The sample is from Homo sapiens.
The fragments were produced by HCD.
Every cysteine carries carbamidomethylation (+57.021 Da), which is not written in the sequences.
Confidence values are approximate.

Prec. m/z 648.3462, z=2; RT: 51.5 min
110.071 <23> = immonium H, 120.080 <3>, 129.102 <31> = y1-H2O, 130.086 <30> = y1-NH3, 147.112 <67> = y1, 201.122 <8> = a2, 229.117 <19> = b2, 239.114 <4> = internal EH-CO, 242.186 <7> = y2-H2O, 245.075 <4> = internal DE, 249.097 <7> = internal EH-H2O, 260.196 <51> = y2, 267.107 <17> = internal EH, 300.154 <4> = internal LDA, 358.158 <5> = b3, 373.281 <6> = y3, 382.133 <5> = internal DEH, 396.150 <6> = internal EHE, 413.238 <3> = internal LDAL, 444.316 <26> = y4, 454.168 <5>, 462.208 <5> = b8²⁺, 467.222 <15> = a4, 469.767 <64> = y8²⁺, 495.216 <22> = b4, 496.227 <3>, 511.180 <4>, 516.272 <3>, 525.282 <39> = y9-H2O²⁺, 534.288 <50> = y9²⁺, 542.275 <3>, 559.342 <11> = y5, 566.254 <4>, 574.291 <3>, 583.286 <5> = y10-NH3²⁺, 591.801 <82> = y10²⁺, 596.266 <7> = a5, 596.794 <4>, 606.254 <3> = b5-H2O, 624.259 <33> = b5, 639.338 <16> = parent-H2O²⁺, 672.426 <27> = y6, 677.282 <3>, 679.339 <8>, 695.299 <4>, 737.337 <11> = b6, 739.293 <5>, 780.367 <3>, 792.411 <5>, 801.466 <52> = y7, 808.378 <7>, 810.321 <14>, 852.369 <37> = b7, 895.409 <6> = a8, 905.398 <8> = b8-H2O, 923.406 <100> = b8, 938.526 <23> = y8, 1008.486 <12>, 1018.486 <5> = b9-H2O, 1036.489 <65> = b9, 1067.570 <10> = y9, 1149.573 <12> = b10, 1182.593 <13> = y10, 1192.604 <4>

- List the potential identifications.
  1. IDEHELDALLK, probability 99%